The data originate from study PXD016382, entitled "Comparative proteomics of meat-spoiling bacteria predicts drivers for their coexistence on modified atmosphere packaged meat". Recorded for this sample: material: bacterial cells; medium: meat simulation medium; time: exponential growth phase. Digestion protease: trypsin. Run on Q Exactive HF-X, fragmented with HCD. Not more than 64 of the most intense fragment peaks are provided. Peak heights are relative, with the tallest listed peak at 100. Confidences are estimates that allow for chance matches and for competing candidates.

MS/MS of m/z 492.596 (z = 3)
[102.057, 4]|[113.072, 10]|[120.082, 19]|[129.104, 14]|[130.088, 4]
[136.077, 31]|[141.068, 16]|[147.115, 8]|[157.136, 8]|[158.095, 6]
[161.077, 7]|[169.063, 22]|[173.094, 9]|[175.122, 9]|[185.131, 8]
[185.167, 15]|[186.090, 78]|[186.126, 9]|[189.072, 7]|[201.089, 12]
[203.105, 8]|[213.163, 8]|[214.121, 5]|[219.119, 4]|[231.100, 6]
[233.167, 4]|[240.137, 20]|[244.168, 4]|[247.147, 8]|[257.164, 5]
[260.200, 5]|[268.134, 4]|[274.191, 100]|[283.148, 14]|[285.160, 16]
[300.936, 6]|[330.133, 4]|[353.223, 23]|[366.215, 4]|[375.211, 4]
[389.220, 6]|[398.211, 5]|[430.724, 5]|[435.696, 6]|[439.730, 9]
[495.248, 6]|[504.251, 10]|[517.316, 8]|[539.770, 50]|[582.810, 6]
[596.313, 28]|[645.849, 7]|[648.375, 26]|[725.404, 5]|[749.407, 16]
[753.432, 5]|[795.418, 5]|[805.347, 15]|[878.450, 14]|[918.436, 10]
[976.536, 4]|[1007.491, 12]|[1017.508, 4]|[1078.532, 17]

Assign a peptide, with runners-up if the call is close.
ANVIAEETMKDVR
ID confidence: confident, 99%

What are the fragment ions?
* 175.122 = y1
* 274.191 = y2
* 389.220 = y3
* 517.316 = y4
* 749.407 = y6
* 375.211 = y6^2
* 878.450 = y7
* 439.730 = y7^2
* 1007.491 = y8
* 504.251 = y8^2
* 1078.532 = y9
* 539.770 = y9^2
* 596.313 = y10^2
* 645.849 = y11^2
* 186.090 = b2
* 285.160 = b3
* 430.724 = y7-H2O^2
* 495.248 = y8-H2O^2
* 169.063 = b2-NH3
* 268.134 = b3-NH3
* 158.095 = a2
* 257.164 = a3
* 157.136 = internal IA-CO
* 173.094 = internal AE-CO
* 185.131 = internal IA
* 185.167 = internal VI-CO
* 186.126 = internal NV-CO
* 201.089 = internal AE
* 203.105 = internal ET-CO
* 213.163 = internal VI
* 214.121 = internal NV
* 231.100 = internal ET
* 330.133 = internal AEE
* 102.057 = imm E

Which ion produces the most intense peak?
Ion: y2. m/z: 274.191. Corresponds to the last 2 residues (VR), charge 1+.

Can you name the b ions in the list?
b2 and b3.